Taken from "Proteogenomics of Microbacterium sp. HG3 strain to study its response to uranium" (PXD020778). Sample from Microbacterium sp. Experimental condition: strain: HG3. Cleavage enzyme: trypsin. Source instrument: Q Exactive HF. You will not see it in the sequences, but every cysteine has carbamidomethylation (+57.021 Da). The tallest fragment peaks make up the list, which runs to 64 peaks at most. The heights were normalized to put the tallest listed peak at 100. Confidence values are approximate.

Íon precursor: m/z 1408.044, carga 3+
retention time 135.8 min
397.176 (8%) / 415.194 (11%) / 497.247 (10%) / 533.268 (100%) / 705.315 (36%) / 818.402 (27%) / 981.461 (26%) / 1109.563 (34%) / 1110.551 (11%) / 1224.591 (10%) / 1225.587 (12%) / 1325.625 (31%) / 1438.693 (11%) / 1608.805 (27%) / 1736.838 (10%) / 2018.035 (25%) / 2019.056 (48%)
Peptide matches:
- WVEDGLTDTLEQSGLGAIAFTPLAQGLLTDKYLGDGTAER, probability 0.90
Modified residues: none | Formula: C187H293N47O64 | Monoisotopic mass: 4221.1117 Da | Cleavages seen: 11 of 39 | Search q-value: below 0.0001 | Measured neutral mass: 4221.110 Da | Order not shown by the fragments: W1-E3, D4-T21, P22-Q25, G26-L27, G34-D35, G36-R40
Fragment annotation:
ion	m/z
b3	415.194
y5	533.268
y7	705.315
y8	818.402
y9	981.461
y10	1109.563
y11	1224.591
y11 iso1	1225.587
y12	1325.625
y13	1438.693
y15	1608.805
y19	2018.035